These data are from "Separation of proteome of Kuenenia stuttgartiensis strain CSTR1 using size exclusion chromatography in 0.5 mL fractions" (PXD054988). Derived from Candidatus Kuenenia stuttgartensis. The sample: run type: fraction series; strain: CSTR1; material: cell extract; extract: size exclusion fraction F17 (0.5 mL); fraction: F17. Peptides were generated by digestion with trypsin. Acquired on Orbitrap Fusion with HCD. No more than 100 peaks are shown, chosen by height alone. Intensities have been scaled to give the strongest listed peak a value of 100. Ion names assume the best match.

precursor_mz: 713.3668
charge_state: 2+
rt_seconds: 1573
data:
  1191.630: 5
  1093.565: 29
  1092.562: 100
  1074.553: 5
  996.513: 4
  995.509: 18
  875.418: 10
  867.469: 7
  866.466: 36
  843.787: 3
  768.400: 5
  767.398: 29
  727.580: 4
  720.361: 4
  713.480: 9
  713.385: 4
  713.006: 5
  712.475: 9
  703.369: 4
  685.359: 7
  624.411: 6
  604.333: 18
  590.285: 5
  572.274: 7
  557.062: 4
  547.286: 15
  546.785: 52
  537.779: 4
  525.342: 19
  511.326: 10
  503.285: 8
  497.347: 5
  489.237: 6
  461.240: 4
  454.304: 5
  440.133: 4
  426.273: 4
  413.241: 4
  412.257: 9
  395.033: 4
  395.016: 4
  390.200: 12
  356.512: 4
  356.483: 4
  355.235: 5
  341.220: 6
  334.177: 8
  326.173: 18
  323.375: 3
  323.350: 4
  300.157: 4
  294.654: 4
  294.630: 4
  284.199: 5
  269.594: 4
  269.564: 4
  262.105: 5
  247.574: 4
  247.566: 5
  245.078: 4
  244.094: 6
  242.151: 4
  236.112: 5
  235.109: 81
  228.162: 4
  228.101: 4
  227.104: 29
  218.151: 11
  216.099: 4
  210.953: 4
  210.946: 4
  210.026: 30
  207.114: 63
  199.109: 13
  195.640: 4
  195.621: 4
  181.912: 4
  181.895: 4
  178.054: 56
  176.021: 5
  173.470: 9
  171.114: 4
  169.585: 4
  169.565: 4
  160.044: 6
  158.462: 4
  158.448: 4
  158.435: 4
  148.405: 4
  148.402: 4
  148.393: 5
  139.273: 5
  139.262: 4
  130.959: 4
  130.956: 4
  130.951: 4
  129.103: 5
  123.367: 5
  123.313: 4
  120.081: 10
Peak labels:
| m/z | ion |
|---|---|
| 218.151 | y(2) +AK |
| 390.200 | y(4) +GD |
| 503.285 | y(5) +I |
| 604.333 | y(6) +T |
| 767.398 | y(7) +Y |
| 866.466 | y(8) +V |
| 995.509 | y(9) +E |
| 1092.562 | y(10) +P |
| 546.785 | y(10)++ |
| 1191.630 | y(11) +V |
| 235.109 | b(2) +SF |
| 334.177 | b(3) +V |
| 129.103 | y(1)-H2O |
| 1074.553 | y(10)-H2O |
| 537.779 | y(10)-H2O++ |
| 207.114 | a(2) |
| 171.114 | IG internal |
| 199.109 | PE-CO internal |
| 227.104 | PE internal |
| 244.094 | GDA internal |
| 326.173 | VPE internal |
| 489.237 | PEVY internal |
| 590.285 | PEVYT internal |
| 703.369 | PEVYTI internal |
| 120.081 | imm. F |
| 236.112 | b(2) 13C |
| 547.286 | y(10)++ 13C |
| 768.400 | y(7) 13C |
| 867.469 | y(8) 13C |
| 996.513 | y(9) 13C |
| 1093.565 | y(10) 13C |
Leading candidate: SFVPEVYTIGDAK, 99%
Formula: C66H100N14O21
Calculated monoisotopic mass: 1424.7187 Da
Precursor mass error: +0.2 ppm
Explained intensity: 59%
Cleavages seen: 9 of 12
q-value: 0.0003
Stretches of unproven order: S1-F2, G10-D11, A12-K13